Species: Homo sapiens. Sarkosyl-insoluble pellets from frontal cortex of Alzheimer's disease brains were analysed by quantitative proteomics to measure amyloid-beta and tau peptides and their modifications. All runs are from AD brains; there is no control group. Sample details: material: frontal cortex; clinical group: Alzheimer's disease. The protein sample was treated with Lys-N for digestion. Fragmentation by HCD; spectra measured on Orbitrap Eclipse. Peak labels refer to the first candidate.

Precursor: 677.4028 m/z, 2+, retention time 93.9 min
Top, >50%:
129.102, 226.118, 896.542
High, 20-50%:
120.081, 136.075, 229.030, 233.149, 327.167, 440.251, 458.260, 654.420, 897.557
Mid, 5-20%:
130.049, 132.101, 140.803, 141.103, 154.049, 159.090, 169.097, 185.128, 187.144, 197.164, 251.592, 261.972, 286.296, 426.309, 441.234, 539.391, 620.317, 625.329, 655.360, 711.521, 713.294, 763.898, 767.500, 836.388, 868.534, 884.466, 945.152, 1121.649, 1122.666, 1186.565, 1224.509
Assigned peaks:
| m/z | ion |
|---|---|
| 132.101 | y1 |
| 233.149 | y2 |
| 327.167 | internal PQT |
| 426.309 | b4 |
| 440.251 | y4-H2O |
| 441.234 | y4-NH3 |
| 458.260 | y4 |
| 539.391 | b5 |
| 654.420 | b6 |
| 767.500 | b7 |
| 896.542 | b8 |
| 1121.649 | b10 |
Candidate sequences:
1) KIAILDIEPQTL (almost certain)
Formula: C62H108N14O19; Monoisotopic mass: 1352.7915 Da; Precursor error: -0.3 ppm; Intensity explained: 36%; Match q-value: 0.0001; Species: Homo sapiens; Neutral mass: 1352.791 Da; Residues whose order the peaks leave open: K1-I4, P9-Q10